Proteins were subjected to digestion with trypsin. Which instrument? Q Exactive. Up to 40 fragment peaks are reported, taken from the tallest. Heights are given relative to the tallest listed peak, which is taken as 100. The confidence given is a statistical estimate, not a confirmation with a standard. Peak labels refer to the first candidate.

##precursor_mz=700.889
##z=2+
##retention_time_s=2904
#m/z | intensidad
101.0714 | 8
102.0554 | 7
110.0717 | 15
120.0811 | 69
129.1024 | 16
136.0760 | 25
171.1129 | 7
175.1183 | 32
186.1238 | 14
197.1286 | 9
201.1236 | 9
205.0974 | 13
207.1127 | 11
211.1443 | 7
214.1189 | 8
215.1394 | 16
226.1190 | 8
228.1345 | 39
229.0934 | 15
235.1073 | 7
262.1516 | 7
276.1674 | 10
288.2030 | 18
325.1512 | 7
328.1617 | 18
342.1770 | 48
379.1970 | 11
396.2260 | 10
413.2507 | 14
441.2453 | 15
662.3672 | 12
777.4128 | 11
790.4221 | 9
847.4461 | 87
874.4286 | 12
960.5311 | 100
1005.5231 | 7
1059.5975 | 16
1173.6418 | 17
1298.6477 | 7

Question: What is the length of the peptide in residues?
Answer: 12 amino acid residues.

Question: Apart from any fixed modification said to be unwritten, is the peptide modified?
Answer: Yes, this peptide has carbamidomethylation on C8.

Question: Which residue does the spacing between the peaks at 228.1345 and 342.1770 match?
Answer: Gap: 114.0425 | Match: asparagine (N) | Residue mass: 114.0429

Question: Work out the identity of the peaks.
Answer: 101.07 [imm Q] | 171.11 [int(LG)] | 175.12 [y1] | 186.12 [int(NV-CO)] | 197.13 [int(LT-H2O)] | 214.12 [int(NV)] | 215.14 [int(LT)] | 228.13 [b2] | 229.09 [int(NN)] | 276.17 [y2] | 325.15 [b3-NH3] | 328.16 [int(NNV)] | 342.18 [b3] | 413.25 [a4] | 441.25 [b4] | 662.37 [y5] | 790.42 [y6] | 847.45 [y7] | 960.53 [y8] | 1059.60 [y9] | 1173.64 [y10]

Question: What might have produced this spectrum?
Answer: INNVLGQC[Carbamidomethyl]LLTR
Probability correct: 99%

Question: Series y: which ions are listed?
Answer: y1, y2, y5, y6, y7, y8, y9 and y10.